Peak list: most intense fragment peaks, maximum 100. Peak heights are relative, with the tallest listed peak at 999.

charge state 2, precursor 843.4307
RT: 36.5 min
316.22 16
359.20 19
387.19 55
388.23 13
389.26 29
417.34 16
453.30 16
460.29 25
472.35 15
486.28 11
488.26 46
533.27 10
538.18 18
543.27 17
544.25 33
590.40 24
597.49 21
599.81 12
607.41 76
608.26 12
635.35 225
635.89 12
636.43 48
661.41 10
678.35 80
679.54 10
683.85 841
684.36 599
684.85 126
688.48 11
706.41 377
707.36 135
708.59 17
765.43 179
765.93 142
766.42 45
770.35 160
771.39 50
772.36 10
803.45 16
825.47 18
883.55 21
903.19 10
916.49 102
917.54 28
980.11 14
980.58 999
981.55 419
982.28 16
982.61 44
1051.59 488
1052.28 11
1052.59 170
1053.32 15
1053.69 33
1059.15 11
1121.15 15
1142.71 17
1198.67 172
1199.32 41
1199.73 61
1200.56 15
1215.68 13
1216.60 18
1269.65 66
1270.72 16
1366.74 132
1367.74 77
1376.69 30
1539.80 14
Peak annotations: 544.25 [y4]; 770.35 [y6]; 883.55 [y7]; 980.58 [y8]; 1051.59 [y9]; 1198.67 [y10]; 1269.65 [y11]; 1366.74 [y12]; 683.85 [y12^2]; 765.43 [y13^2]; 488.26 [b5]; 635.35 [b6]; 706.41 [b7]; 803.45 [b8]; 916.49 [b9]; 1376.69 [b13]; 1539.80 [b14]; 389.26 [a4]; 460.29 [a5]; 607.41 [a6]; 678.35 [a7]; 707.36 [b7+i]; 771.39 [y6+i]; 917.54 [b9+i]; 981.55 [y8+i]; 1270.72 [y11+i]; 1367.74 [y12+i]
Top hit: VGYPAFAPLPESFYK (99%)
Mods: none
Chemical formula: C84H116N16O21
Mass error: -1.9 ppm
Matched intensity: 73%
Source protein: Extracellular solute-binding protein, family 5 (Blon_0922, B7GQE2)
Protein positions: 185-199
Measured neutral mass: 1684.847 Da
Residues the ladder does not order: V1-G2, P10-E11, S12-F13

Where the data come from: Organisms in this study: Bifidobacterium longum subsp. infantis and Bifidobacterium longum subsp. infantis ATCC 15697 = JCM 1222 = DSM 20088. The protease here was trypsin. Mass spectrometer: Orbitrap Fusion. Fragments were measured at unit resolution, so match them within 0.5 m/z.